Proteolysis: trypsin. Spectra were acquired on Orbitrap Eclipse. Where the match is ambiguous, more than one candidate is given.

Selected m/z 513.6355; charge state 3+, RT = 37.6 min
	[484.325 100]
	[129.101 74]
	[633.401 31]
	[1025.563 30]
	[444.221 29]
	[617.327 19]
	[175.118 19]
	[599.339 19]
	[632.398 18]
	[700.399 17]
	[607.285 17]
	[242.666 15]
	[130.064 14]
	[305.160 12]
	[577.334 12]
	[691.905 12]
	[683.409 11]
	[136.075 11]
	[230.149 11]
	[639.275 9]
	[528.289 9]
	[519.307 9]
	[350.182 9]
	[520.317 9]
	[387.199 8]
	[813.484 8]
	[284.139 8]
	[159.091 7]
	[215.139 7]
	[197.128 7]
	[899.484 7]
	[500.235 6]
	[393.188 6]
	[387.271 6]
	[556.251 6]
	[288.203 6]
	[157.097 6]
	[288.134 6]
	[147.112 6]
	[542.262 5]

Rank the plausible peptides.
GVTKKPDLTDPVLR
Assignment confidence: 99%
Competing matches: n/a

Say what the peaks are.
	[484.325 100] y4
	[129.101 74] a2
	[633.401 31] n/a
	[1025.563 30] y9
	[444.221 29] n/a
	[617.327 19] n/a
	[175.118 19] y1
	[599.339 19] n/a
	[632.398 18] n/a
	[700.399 17] y6
	[607.285 17] n/a
	[242.666 15] y4^2
	[130.064 14] n/a
	[305.160 12] n/a
	[577.334 12] y10^2
	[691.905 12] y12^2
	[683.409 11] n/a
	[136.075 11] n/a
	[230.149 11] a3
	[639.275 9] n/a
	[528.289 9] b10^2
	[519.307 9] n/a
	[350.182 9] n/a
	[520.317 9] n/a
	[387.199 8] n/a
	[813.484 8] y7
	[284.139 8] n/a
	[159.091 7] n/a
	[215.139 7] internal LT
	[197.128 7] internal PV
	[899.484 7] n/a
	[500.235 6] n/a
	[393.188 6] n/a
	[387.271 6] y3
	[556.251 6] n/a
	[288.203 6] y2
	[157.097 6] b2
	[288.134 6] n/a
	[147.112 6] n/a
	[542.262 5] n/a

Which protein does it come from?
Cytochrome b6-f complex subunit 4 (petD, P06527, Pisum sativum), residues 2 to 15.

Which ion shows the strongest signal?
The signal at m/z 484.325 corresponds to y4, namely the last 4 residues (PVLR), charge 1+.

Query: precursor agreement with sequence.
Theory gives m/z 513.6349; the error is then +1.2 ppm.